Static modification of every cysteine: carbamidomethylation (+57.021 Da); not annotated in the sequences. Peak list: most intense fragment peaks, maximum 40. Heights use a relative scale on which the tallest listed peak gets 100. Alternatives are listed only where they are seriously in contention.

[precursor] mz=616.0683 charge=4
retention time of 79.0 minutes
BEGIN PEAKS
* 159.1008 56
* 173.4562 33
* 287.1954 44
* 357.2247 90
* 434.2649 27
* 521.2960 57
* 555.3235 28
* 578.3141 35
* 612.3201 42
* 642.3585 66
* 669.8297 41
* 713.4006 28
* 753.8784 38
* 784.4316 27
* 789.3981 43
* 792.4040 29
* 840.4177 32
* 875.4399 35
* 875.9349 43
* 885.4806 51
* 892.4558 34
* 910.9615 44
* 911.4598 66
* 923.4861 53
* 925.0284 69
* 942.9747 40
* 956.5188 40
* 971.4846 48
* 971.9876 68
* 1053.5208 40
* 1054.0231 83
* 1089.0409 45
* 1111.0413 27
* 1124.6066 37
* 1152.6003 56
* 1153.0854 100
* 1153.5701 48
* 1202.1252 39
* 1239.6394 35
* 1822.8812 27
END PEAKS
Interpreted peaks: {"159.1008": "z1 +R", "287.1954": "z2 +K", "434.2649": "z3 +F", "521.2960": "z4 +S", "578.3141": "z5 +G", "612.3201": "z11^2", "669.8297": "z12^2 +D", "753.8784": "z14^2 +AP", "789.3981": "z15^2 +A", "875.4399": "z17^2 +AT", "910.9615": "z18^2 +A", "1053.5208": "z21^2 +TPS", "357.2247": "c3 +KPN", "555.3235": "c5 +TP", "642.3585": "c6 +S", "713.4006": "c7 +A", "784.4316": "c8 +A", "885.4806": "c9 +T", "956.5188": "c10 +A", "1124.6066": "c12 +AP", "1239.6394": "c13 +D", "892.4558": "c18^2", "942.9747": "c19^2 +T", "971.4846": "c20^2 +G", "875.9349": "z17^2+i", "911.4598": "z18^2+i", "971.9876": "c20^2+i", "1054.0231": "z21^2+i"}
Putative peptide: KPNTPSAATAAPDVPFNSTGSFKR
Confidence: secure, 99%
Theoretical neutral mass: 2460.2397 Da
Explained intensity: 70%
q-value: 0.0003
Protein match: Stonin-2 (Ston2, Q8BZ60)
Order taken from the database: K1-N3, T4-P5, A11-P12, V14-S18

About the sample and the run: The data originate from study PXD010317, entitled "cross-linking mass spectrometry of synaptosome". This sample is of Mus musculus origin. Sample conditions: run type: fraction series; strain: C57BL/6; material: cerebellum; extract: synaptosome fraction; treatment: DSSO cross-linking; fraction: SCX fraction 18. Proteolysis was carried out with trypsin. For these measurements the instrument was LTQ Orbitrap Elite and fragmentation was done by ETD.